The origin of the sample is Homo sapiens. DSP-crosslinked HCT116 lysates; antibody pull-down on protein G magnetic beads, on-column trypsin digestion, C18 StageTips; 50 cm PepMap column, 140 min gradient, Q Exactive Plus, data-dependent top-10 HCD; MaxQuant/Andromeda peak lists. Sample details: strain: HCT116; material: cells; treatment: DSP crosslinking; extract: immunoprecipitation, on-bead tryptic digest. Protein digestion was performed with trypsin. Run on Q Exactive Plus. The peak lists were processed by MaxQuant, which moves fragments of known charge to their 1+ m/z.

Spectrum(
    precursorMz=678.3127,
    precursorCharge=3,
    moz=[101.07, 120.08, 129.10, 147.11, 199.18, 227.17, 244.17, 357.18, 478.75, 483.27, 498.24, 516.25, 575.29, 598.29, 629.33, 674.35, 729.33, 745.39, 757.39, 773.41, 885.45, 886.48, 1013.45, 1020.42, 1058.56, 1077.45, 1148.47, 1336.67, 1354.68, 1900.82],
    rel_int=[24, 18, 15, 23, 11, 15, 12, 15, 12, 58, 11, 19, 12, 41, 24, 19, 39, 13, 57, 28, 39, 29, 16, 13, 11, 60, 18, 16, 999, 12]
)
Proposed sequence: TPMSVLQQAGGSM[+15.9949]MDGPGPR
ID confidence: 85%
Also possible: -
Modified residues: oxidation on M13 | Chemical formula: C82H137N25O29S3 | Error: -0.7 ppm | Intensity explained: 25% | Bond coverage: 9 of 19 | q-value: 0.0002 | Protein match: Serine/arginine repetitive matrix protein 2 (SRRM2, Q9UQ35) | Measured neutral mass: 2031.916 Da
Peak identities: 1077.45 y11; 483.27 y5; 757.39 b7; 598.29 y6; 885.45 b8; 729.33 y7; 629.33 b6; 101.07 immonium Q; 516.25 b5; 1148.47 y12; 1013.45 y11-CH4SO; 1020.42 y10; 498.24 b5-H2O